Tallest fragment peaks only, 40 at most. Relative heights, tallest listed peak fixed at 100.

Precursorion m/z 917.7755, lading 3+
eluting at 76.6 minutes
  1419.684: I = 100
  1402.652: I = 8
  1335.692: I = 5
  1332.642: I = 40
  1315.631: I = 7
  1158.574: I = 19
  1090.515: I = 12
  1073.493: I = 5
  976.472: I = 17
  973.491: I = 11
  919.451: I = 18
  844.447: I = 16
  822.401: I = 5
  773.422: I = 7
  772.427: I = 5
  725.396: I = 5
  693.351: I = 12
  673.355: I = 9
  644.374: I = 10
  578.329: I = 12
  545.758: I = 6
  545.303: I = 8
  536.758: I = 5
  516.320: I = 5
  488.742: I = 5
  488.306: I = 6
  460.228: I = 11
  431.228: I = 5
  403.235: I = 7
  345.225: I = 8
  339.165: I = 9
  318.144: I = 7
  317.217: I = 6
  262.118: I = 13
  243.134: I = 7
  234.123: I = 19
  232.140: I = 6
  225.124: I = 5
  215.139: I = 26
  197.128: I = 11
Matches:
1. SLTRDEAYHAM(+15.99)KMVLANEVTGDQR | doubtful, 30%
2. SLTRDEAYHAMKM(+15.99)VLANEVTGDQR | doubtful, 15%
Measured neutral mass: 2750.305 Da
Matched peaks (top candidate): 1073.493 = b9 | 1158.574 = b21-H2O(2+) | 1315.631 = y12-NH3 | 1332.642 = y12 | 1402.652 = b12-NH3 | 1419.684 = b12

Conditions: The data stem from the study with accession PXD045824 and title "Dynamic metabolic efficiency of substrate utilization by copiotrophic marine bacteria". Species listed for the study: Alteromonas macleodii and Ruegeria pomeroyi DSS-3. Experimental condition: strain: DSS-3; material: cells; medium: acetate. Protein cleavage by trypsin. Measured on Orbitrap Fusion.